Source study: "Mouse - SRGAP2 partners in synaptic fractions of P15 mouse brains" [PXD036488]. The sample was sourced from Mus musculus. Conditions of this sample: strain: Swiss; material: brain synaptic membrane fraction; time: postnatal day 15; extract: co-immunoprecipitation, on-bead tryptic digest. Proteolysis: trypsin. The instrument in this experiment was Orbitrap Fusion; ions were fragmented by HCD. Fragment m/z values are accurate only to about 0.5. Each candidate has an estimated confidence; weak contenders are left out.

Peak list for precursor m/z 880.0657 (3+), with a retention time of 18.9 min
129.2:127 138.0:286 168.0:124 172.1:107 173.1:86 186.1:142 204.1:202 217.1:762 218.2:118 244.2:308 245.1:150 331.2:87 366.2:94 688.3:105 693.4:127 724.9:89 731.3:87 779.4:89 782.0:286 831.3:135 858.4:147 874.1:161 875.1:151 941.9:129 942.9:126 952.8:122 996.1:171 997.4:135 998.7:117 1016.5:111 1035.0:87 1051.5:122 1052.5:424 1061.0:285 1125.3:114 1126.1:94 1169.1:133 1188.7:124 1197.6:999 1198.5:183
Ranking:
1. MLGSEESQDVGSSEESKGNNLESPK (high)
Precursor error: +1.5 ppm
Intensity explained: 55%
Protein: PDZ domain-containing protein 2 (Pdzd2, E9Q1M1)
Neutral mass: 2637.175 Da
Peaks accounted for: {"244.2": "y2", "331.2": "y3", "858.4": "y8", "782.0": "y15++", "831.3": "y16++", "952.8": "y18++", "1061.0": "y20++", "1125.3": "y21++", "1169.1": "y22++", "1197.6": "y23++", "129.2": "y1-H2O", "217.1": "a2", "1052.5": "y20-H2O++ or y20-NH3++", "874.1": "parent-H2O+++"}